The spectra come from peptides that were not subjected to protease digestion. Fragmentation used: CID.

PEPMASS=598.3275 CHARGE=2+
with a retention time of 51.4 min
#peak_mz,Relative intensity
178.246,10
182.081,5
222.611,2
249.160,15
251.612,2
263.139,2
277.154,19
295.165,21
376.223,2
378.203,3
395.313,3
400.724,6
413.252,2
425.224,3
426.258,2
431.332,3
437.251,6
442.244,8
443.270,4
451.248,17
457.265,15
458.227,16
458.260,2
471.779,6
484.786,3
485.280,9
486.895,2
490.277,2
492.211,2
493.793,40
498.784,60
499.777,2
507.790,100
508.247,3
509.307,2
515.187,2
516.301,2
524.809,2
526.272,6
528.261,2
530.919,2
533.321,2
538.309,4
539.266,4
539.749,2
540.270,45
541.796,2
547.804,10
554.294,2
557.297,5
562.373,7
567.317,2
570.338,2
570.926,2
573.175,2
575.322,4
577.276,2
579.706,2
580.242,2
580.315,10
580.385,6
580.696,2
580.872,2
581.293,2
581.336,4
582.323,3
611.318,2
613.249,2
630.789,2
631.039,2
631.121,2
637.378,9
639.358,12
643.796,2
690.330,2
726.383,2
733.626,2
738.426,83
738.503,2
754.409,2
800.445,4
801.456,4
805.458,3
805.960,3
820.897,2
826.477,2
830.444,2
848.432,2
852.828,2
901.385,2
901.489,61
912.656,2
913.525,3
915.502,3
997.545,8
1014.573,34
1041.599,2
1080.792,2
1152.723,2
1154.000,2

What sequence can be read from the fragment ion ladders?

Precursor at m/z 598.3275 and 2+, hence neutral mass 1194.640 Da.

From the C-terminus, the y series, with water plus one proton (19.018) as its origin:
y1 182.081: +163.063 = Y
y2 295.165: +113.084 = L/I
y3 458.227: +163.062 = Y
y4 557.297: +99.070 = V
y6 826.477: +269.180 = a gap that fits L/I + R (order open)
y8 997.545: +171.068 = a gap that fits G + N (order open)
Going from the last y ion to the whole peptide (MH+): 198.10 = a gap that fits P + T (order open)

Stepping through the b ions from the N-terminus, beginning from a proton (1.007):
b 526.272: +525.265 = unidentified residues
b 639.358: +113.086 = L/I
b 738.426: +99.068 = V
b 901.489: +163.063 = Y
b 1014.573: +113.084 = L/I
Interval from the last b ion to the full peptide (MH+ less H2O): 163.06 = Y

The complement of y 826.477 lies 156.09 from b 526.272: R

Result: (198.10 Da)(171.068 Da)RLVYLY, incomplete where a mass is shown. Each L may be isoleucine.

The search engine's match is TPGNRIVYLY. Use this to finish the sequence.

198.10 = TP (calculated 198.100)
171.068 = GN (calculated 171.064)
The whole peptide comes to 1194.640 Da, against 1194.640 measured.

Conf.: confident, 99%
Marked peaks: 182.08 (y1), 263.14 (internal VY), 277.15 (y2-H2O), 295.17 (y2), 376.22 (internal IVY), 425.22 (internal PGNR), 442.24 (b8-H2O(2+)), 451.25 (b8(2+)), 458.23 (y3), 498.78 (b9-H2O(2+)), 507.79 (b9(2+)), 526.27 (b5), 538.31 (internal PGNRI), 547.80 (y9(2+)), 557.30 (y4), 637.38 (internal PGNRIV), 639.36 (b6), 738.43 (b7), 826.48 (y6), 901.49 (b8), 997.55 (y8), 1014.57 (b9)